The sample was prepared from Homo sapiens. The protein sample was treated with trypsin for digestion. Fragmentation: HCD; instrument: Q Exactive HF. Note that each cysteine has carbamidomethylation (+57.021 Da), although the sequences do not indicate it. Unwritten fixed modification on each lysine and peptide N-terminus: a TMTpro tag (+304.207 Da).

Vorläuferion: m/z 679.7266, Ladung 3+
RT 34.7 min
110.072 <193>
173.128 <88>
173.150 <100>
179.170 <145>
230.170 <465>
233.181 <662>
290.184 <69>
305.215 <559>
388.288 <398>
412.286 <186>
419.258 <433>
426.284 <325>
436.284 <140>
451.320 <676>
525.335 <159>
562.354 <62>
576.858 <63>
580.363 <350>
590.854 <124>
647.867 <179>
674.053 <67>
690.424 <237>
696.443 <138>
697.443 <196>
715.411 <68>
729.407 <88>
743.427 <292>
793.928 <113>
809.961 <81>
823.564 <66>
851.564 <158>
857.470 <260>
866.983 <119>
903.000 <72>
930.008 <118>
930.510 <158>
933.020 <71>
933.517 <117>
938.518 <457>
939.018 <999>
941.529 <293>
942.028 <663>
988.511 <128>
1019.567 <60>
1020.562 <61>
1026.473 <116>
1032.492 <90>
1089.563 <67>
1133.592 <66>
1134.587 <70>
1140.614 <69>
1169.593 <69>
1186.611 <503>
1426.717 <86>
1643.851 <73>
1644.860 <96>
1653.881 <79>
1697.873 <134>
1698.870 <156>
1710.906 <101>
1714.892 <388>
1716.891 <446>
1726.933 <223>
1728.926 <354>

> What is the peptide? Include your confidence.
NKPTMNYEK
Confidence: 99%

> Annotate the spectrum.
whole tag = 305.215, b1 = 419.258, b2(2+) = 426.284, y1 = 451.320, b4(2+) = 525.335, y2-H2O = 562.354, y2 = 580.363, b5(2+) = 590.854, precursor-NH3(3+) = 674.053, b7(2+) = 729.407, y3 = 743.427, b8(2+) = 793.928, y8(2+) = 809.961, a2 = 823.564, b2 = 851.564, y4 = 857.470, y5 = 988.511, y6 = 1089.563, y7-NH3 = 1169.593, y7 = 1186.611

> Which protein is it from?
GA-binding protein alpha chain (GABPA, Q06546), residues 365 to 373.

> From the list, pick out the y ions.
y1, y2, y3, y4, y5, y6, y7 and y8.

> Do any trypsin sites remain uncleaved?
There are none.